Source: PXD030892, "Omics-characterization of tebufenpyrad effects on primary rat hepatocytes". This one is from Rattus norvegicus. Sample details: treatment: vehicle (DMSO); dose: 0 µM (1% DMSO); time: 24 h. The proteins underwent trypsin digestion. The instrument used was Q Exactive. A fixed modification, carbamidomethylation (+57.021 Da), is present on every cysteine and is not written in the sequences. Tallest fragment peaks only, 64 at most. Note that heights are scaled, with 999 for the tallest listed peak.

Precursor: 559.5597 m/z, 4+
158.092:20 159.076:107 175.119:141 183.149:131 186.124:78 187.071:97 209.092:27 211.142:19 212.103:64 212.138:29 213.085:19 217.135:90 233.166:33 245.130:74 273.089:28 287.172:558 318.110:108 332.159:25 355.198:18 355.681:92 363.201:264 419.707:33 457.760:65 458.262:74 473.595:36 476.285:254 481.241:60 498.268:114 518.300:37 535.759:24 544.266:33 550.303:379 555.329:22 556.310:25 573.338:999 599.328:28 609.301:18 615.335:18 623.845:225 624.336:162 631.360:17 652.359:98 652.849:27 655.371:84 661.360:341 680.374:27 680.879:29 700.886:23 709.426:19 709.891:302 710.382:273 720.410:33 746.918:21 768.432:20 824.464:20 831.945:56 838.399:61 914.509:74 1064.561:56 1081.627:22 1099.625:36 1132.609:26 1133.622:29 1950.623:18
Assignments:
m/z 175.119: y1
m/z 363.201: y3
m/z 476.285: y4
m/z 573.338: y5
m/z 720.410: y6
m/z 914.509: y8
m/z 457.760: y8++
m/z 159.076: b2
m/z 287.172: b3
m/z 498.268: b5
m/z 355.681: b7++
m/z 838.399: b8
m/z 419.707: b8++
m/z 1064.561: b10
m/z 661.360: b12++
m/z 709.891: b13++
m/z 473.595: b13+++
m/z 831.945: b15++
m/z 158.092: y1-NH3
m/z 555.329: y5-H2O
m/z 556.310: y5-NH3
m/z 481.241: b5-NH3
m/z 652.359: b12-H2O++
m/z 652.849: b12-NH3++
m/z 700.886: b13-H2O++
m/z 183.149: int PL-CO
m/z 186.124: int GK
m/z 211.142: int PL
m/z 212.103: int PN
m/z 217.135: int PF-CO
m/z 245.130: int PF
m/z 355.198: int KEP
m/z 458.262: y8++ iso1
Best match: TGKPNPDQLLKEPPFPLSTR (0.99)
Mods: none; Molecular formula: C101H163N27O30; Calculated mass: 2234.2059 Da; Explained intensity: 70%; Bond coverage: 13 of 19; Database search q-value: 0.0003; Protein: 3-hydroxyanthranilate 3,4-dioxygenase (Haao, P46953); Organism: Rattus norvegicus